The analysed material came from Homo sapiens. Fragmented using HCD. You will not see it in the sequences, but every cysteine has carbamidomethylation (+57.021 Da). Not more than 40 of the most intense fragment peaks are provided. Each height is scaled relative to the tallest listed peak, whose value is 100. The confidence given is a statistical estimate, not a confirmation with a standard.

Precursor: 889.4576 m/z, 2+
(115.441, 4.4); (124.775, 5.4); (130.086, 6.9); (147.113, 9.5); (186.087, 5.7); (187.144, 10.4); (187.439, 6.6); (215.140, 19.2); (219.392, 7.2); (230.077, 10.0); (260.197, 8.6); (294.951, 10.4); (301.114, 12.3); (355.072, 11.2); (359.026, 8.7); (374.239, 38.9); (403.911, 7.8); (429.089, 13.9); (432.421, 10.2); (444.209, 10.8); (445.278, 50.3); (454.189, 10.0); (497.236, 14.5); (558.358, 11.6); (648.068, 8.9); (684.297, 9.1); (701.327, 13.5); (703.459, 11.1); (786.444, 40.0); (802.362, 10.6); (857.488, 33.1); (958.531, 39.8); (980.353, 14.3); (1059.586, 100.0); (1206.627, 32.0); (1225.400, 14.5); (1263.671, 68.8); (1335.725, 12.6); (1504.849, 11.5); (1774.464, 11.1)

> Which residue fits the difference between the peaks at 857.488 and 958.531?
Spacing 101.043 -> threonine (T), residue mass 101.048.

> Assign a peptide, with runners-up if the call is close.
  TLNDAGFTTANNIANLK (prob. 99%)

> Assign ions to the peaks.
130.086 [y1-17], 147.113 [y1], 186.087 [int(AN)], 187.144 [a2], 215.140 [b2], 230.077 [int(ND)], 260.197 [y2], 301.114 [int(NDA)], 374.239 [y3], 444.209 [b4], 445.278 [y4], 497.236 [b5-18], 558.358 [y5], 701.327 [b7-18], 786.444 [y7], 802.362 [b8-18], 857.488 [y8], 958.531 [y9], 1059.586 [y10], 1206.627 [y11], 1263.671 [y12]

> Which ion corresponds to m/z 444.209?
Ion b4 is the peak at m/z 444.209: the first 4 residues (TLND), charge 1+.

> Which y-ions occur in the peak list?
y1, y2, y3, y4, y5, y7, y8, y9, y10, y11 and y12.